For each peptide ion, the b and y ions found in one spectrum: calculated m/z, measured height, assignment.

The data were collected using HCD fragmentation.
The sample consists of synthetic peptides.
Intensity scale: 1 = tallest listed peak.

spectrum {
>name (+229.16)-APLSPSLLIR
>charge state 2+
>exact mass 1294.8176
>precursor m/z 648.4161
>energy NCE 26
m/z (Th)	Int.	ion
301.21	1.00	b1
995.62	0.87	y9
175.12	0.23	y1
1121.71	0.12	b9
598.38	0.09	b4
895.55	0.09	b7
1008.63	0.09	b8
698.46	0.08	y6
498.32	0.06	y9^2
785.49	0.06	y7
782.46	0.04	b6
288.20	0.02	y2
398.26	0.02	b2
898.57	0.02	y8
}

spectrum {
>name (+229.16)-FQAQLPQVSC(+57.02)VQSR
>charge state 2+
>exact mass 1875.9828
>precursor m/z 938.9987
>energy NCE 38
m/z (Th)	Int.	ion
704.39	1.00	b4
1060.52	0.64	y9
505.30	0.59	b2
377.24	0.56	b1
817.48	0.55	b5
576.33	0.45	b3
175.12	0.27	y1
1173.60	0.18	y10
736.34	0.14	y6
1372.70	0.12	y12
835.41	0.10	y7
1042.59	0.09	b7
489.28	0.08	y4
1500.76	0.08	y13
390.21	0.07	y3
649.31	0.07	y5
1301.66	0.07	y11
262.15	0.06	y2
963.47	0.04	y8
1141.66	0.03	b8
1228.69	0.02	b9
}

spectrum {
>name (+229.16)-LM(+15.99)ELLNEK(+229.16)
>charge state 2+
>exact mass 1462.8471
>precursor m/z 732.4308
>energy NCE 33
m/z (Th)	Int.	ion
343.25	1.00	b1
376.28	0.93	y1
619.36	0.86	y3
845.53	0.62	y5
974.57	0.39	y6
505.32	0.24	y2
1121.61	0.22	y7
1088.59	0.21	b7
490.29	0.15	b2
959.54	0.13	b6
}

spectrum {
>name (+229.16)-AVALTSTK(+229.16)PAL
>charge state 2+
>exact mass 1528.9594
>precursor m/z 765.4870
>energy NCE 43
m/z (Th)	Int.	ion
301.21	1.00	b1
471.31	0.80	b3
400.28	0.77	b2
584.40	0.39	b4
615.89	0.24	b8^2
685.44	0.21	b5
657.45	0.19	y4
772.48	0.12	b6
845.53	0.11	y6
300.19	0.10	y3
946.58	0.08	y7
873.52	0.07	b7
758.50	0.06	y5
1059.66	0.04	y8
1130.70	0.04	y9
699.94	0.03	b10^2
203.14	0.02	y2
1229.77	0.02	y10
1230.78	0.02	b8
615.39	0.01	y10^2
664.42	0.01	b9^2
}

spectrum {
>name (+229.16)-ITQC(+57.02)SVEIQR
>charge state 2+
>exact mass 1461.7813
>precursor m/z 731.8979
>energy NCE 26
m/z (Th)	Int.	ion
732.39	1.00	b4
343.25	0.02	b1
1047.53	0.02	b7
1120.54	0.02	y9
175.12	0.01	y1
}

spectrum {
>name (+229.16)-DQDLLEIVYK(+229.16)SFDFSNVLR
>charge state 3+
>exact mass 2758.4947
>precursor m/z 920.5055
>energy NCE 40
m/z (Th)	Int.	ion
588.28	1.00	b3
735.41	0.79	y6
943.49	0.76	b6
175.12	0.50	y1
701.37	0.50	b4
345.20	0.37	b1
814.45	0.32	b5
1084.54	0.29	y9
1056.58	0.23	b7
1013.05	0.20	b13^2
473.26	0.15	b2
1155.65	0.15	b8
850.44	0.09	y7
997.51	0.09	y8
1086.59	0.09	b14^2
1187.12	0.09	b16^2
288.20	0.08	y2
1604.86	0.08	y11
838.49	0.07	b10^2
852.47	0.07	y12^2
1441.80	0.06	y10
721.40	0.05	y10^2
802.94	0.05	y11^2
387.27	0.04	y3
501.31	0.04	y4
882.00	0.04	b11^2
909.01	0.04	y13^2
973.53	0.04	y14^2
1030.07	0.04	y15^2
}

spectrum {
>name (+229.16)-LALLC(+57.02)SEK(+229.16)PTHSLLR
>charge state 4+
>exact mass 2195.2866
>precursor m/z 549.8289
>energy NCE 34
m/z (Th)	Int.	ion
527.38	1.00	b3
698.91	0.50	y10^2
640.46	0.47	b4
778.92	0.42	y11^2
414.29	0.39	b2
687.41	0.34	b8^2
488.32	0.28	y4
823.48	0.28	y7
590.87	0.24	y8^2
412.24	0.21	y7^2
625.38	0.16	y5
655.39	0.16	y9^2
313.19	0.14	y5^2
394.25	0.12	y8^3
519.62	0.11	y11^3
175.12	0.10	y1
726.43	0.07	y6
786.47	0.07	b10^2
343.25	0.06	b1
835.47	0.06	y12^2
401.29	0.05	y3
557.31	0.05	y12^3
466.28	0.04	y10^3
570.33	0.04	b11^3
800.49	0.04	b5
363.72	0.03	y6^2
599.34	0.03	b12^3
288.20	0.02	y2
887.52	0.02	b6
1016.56	0.02	b7
618.69	0.01	y14^3
}

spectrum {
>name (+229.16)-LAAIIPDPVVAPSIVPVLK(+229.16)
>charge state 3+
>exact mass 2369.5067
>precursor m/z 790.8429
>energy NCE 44
m/z (Th)	Int.	ion
598.41	1.00	b4
711.50	0.90	b5
685.48	0.81	y4
485.33	0.69	b3
923.58	0.44	b7
489.36	0.32	y2
376.28	0.30	y1
414.29	0.21	b2
343.25	0.14	b1
784.55	0.09	y5
1081.72	0.07	y8
588.43	0.06	y3
984.67	0.02	y7
1119.70	0.02	b9
897.63	0.01	y6
1152.76	0.01	y9
}

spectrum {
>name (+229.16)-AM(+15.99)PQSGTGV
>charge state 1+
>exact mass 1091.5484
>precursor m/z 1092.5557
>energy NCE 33
m/z (Th)	Int.	ion
448.24	1.00	b2
645.32	0.78	y7
301.21	0.54	b1
673.35	0.24	b4
760.39	0.18	b5
817.41	0.11	b6
918.46	0.11	b7
975.48	0.08	b8
420.21	0.06	y5
792.36	0.06	y8
548.27	0.04	y6
276.16	0.03	y3
545.30	0.03	b3
}

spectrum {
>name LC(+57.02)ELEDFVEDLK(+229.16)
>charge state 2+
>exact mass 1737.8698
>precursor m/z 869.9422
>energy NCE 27
m/z (Th)	Int.	ion
733.43	1.00	y4
403.16	0.67	b3
832.50	0.67	y5
376.28	0.62	y1
1094.59	0.52	y7
1223.64	0.46	y8
274.12	0.42	b2
979.57	0.41	y6
604.39	0.34	y3
489.36	0.31	y2
516.25	0.26	b4
1465.76	0.18	y10
907.39	0.17	b7
645.29	0.15	b5
1336.72	0.15	y9
760.32	0.12	b6
1006.46	0.10	b8
813.40	0.07	y11^2
}

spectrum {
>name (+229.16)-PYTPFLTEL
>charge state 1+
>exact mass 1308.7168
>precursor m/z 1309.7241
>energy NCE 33
m/z (Th)	Int.	ion
591.33	1.00	b3
490.29	0.47	b2
835.46	0.35	b5
948.54	0.30	b6
1178.63	0.16	b8
1049.59	0.15	b7
719.40	0.09	y6
}

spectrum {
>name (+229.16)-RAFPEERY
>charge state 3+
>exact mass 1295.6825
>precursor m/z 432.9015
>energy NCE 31
m/z (Th)	Int.	ion
693.32	1.00	y5
415.74	0.54	b5^2
467.22	0.43	y3
596.27	0.34	y4
480.26	0.33	b6^2
347.16	0.30	y5^2
193.64	0.25	b1^2
302.69	0.19	b3^2
182.08	0.15	y1
229.16	0.13	b2^2
338.18	0.13	y2
840.39	0.12	y6
911.43	0.09	y7
351.22	0.05	b4^2
830.47	0.04	b5
}

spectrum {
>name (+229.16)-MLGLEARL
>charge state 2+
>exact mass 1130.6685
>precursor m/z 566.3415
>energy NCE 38
m/z (Th)	Int.	ion
359.24	1.00	y3
773.44	0.77	b5
531.32	0.51	b3
644.40	0.50	b4
361.21	0.45	b1
500.79	0.30	b7^2
771.47	0.24	y7
474.29	0.23	b2
658.39	0.23	y6
844.48	0.15	b6
132.10	0.13	y1
288.20	0.04	y2
488.28	0.04	y4
601.37	0.02	y5
}

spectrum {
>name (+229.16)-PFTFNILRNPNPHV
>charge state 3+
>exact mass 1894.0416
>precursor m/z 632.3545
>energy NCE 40
m/z (Th)	Int.	ion
772.43	1.00	b11^2
666.88	0.67	b9^2
836.45	0.33	b5
575.34	0.28	b3
255.15	0.26	y2
609.86	0.25	b8^2
352.20	0.18	y3
474.29	0.13	b2
722.41	0.12	b4
949.53	0.09	b6
715.41	0.08	b10^2
833.44	0.04	y7
946.52	0.04	y8
1062.62	0.03	b7
}